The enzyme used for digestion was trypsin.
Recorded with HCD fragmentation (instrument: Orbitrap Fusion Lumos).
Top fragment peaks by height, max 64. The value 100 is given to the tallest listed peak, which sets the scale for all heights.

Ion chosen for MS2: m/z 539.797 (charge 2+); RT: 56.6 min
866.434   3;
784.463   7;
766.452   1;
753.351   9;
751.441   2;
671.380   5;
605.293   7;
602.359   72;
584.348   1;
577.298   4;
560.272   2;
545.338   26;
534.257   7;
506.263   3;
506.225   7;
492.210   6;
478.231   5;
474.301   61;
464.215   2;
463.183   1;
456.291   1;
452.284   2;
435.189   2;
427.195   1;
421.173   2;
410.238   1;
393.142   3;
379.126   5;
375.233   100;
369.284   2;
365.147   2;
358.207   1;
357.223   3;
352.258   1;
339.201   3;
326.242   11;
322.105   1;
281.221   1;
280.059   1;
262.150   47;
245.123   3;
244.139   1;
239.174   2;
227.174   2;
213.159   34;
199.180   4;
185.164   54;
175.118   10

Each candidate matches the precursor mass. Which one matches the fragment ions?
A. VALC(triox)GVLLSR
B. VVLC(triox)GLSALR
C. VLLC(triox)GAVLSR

It is C, VLLC(triox)GAVLSR.

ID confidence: 0.90
Fragment matches:
y1	175.12
a2	185.16
LL-CO internal	199.18
b2	213.16
LL internal	227.17
y2-H2O	244.14
y2-NH3	245.12
y2	262.15
C(triox)GA internal	280.06
LC(triox)G internal	322.11
b3	326.24
y3-H2O	357.22
y3-NH3	358.21
y3	375.23
C(triox)GAV internal	379.13
LC(triox)GA internal	393.14
LLC(triox)G internal	435.19
y4-H2O	456.29
y4	474.30
a5	506.26
b5	534.26
y5	545.34
a6	577.30
y6-H2O	584.35
y6	602.36
b6	605.29
y7	753.35
y8	866.43